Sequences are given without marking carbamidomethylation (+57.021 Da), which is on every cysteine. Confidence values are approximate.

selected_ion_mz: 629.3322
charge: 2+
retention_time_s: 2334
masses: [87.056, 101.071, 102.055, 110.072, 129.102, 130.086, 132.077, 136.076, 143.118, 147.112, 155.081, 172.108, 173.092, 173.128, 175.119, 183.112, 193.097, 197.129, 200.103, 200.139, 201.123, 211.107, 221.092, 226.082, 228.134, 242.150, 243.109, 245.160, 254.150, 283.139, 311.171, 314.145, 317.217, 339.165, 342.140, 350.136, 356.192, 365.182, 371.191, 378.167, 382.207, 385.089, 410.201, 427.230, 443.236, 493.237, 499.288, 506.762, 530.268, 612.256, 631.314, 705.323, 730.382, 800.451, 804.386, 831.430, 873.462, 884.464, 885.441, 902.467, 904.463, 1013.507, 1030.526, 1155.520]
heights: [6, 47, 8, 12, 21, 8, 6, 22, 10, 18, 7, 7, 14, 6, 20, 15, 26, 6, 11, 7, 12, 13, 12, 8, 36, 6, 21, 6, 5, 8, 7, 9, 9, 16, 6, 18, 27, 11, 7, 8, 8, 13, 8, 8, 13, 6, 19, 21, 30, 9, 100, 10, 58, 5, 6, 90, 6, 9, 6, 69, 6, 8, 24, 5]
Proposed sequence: LNQATVTSNRPG
Estimated probability: 99%
Bond coverage: 8 of 11
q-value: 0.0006
Observed mass: 1256.650 Da
Peptide ends: one end was not made by the enzyme
Stretches of unproven order: L1-N2, N9-R10, P11-G12
Fragment annotation:
87.056	imm. N
101.071	imm. Q
155.081	y2-H2O
172.108	QA-CO internal
173.092	y2
173.128	TV-CO internal
183.112	TV-H2O internal
200.103	QA internal
200.139	a2
201.123	TV internal
211.107	b2-NH3
228.134	b2
243.109	NQ internal
314.145	NQA internal
339.165	b3-NH3
356.192	b3
410.201	b4-NH3
427.230	b4
443.236	y4
506.762	y10-H2O++
530.268	y5
631.314	y6
730.382	y7
831.430	y8
884.464	y9-H2O
885.441	y9-NH3
902.467	y9
1013.507	y10-NH3
1030.526	y10

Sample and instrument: Taxon: Mus musculus. Recorded for this sample: genotype: wild type. The digest was prepared with trypsin. Acquisition details: instrument Q Exactive Plus, fragmentation HCD.